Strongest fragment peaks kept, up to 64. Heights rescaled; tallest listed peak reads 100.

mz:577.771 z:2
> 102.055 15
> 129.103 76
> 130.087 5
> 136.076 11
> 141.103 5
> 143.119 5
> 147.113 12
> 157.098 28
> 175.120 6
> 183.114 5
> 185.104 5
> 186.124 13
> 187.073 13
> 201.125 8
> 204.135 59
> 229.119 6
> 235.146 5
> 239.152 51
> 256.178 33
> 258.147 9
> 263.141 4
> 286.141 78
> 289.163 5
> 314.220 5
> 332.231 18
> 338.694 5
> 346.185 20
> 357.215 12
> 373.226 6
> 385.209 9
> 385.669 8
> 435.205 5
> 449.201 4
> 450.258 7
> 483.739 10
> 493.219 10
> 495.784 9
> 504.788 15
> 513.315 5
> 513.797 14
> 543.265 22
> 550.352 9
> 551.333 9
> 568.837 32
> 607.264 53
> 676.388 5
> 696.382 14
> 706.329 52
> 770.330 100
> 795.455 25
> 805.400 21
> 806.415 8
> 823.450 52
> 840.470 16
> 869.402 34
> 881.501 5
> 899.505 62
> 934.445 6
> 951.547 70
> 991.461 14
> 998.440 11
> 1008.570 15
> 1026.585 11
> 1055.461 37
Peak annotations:
mz,ion
770.330,y7
286.141,b3
129.103,a2
607.264,y6
706.329,y7-CH4SO
1055.461,y10
869.402,y8
157.098,b2
543.265,y6-CH4SO
805.400,y8-CH4SO
346.185,y4
102.055,immonium E
991.461,y10-CH4SO
357.215,a4
998.440,y9
136.076,immonium Y
493.219,y5
385.209,b4
258.147,a3
385.669,y7(2+)
175.120,y1
934.445,y9-CH4SO
435.205,y8(2+)
289.163,y3
Sequence: VGEVYNM[Oxidation]GGGR
How sure: near certain
Calculated mass: 1153.5186 Da
Cleavages seen: 9 of 10
Source protein: NAD-dependent epimerase (C3Y92_03590, A0A4P6HGZ1)
Probable second peptide in the scan: VRPPEPFKGK/2 at m/z 577.84, with y1 147.113, y2 204.135, b2 256.178, y3 332.231, b7 823.450, y8 899.505, b8 951.547, b9 1008.570

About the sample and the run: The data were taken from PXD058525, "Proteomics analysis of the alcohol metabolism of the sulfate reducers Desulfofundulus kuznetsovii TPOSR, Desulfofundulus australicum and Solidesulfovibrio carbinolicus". Experimental condition: material: cells; genotype: wild type; treatment: electron donor: ethanol; dose: 20 mM; medium: sulfate basal medium with cobalt and vitamin B12; time: mid-exponential phase. Proteolytic enzyme: trypsin. Spectra were acquired by HCD fragmentation; the instrument was Orbitrap Exploris 480.